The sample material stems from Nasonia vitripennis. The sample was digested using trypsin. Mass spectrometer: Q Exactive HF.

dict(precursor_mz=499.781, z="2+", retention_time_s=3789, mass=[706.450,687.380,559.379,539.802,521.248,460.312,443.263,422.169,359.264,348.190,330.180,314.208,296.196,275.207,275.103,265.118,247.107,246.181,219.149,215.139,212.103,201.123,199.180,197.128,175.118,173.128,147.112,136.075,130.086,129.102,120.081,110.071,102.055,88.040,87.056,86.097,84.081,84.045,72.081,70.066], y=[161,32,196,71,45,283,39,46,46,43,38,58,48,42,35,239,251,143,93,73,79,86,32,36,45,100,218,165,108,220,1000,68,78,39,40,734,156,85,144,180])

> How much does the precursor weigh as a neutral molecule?
Evaluating 2 × (m/z − 1.00728) gives 997.547 Da.

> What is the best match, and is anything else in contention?
EYFVTLVK, probability 0.99

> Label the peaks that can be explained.
immonium V at 72.081, immonium E-H2O at 84.045, immonium K-NH3 at 84.081, immonium L/I at 86.097, a1 at 102.055, immonium F at 120.081, y1-H2O at 129.102, y1-NH3 at 130.086, immonium Y at 136.075, y1 at 147.112, internal-VT-CO at 173.128, internal-TL-H2O at 197.128, internal-VT at 201.123, internal-TL at 215.139, y2 at 246.181, a2 at 265.118, b2-H2O at 275.103, internal-VTL-H2O at 296.196, internal-VTL at 314.208, internal-FVT-H2O at 330.180, internal-FVT at 348.190, y3 at 359.264, b3-H2O at 422.169, y4 at 460.312, y5 at 559.379, y6 at 706.450

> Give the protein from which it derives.
Immunoglobulin-binding protein 1 (100123895, A0A7M7G8Z2), residues 202 to 209.

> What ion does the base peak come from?
The peak at m/z 120.081 comes from immonium F, that is, the immonium ion of phenylalanine.

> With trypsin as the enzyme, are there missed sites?
No site was missed.

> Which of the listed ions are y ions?
y1, y2, y3, y4, y5 and y6.